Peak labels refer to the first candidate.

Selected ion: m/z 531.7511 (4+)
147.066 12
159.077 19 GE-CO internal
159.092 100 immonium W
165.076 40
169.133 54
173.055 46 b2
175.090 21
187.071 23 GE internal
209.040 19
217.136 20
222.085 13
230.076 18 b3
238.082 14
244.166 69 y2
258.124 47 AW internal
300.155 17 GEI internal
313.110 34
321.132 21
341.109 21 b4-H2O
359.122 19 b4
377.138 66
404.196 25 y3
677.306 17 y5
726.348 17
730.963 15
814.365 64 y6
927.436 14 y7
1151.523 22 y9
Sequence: GDGEIMAWISHIHC[+57.0215]IC[+57.0215]PK [99%]
Formula: C92H142N26O26S3
Explained intensity: 60%
Backbone bonds with an ion: 9 of 17
Observed mass: 2122.975 Da

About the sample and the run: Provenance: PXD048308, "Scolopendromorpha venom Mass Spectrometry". Recorded for this sample: organism: Hemiscolopendra marginata; material: whole venom; extract: tryptic digest with spiked E. coli protein standards. Proteins were cut into peptides with trypsin. Instrument used: Q Exactive HF.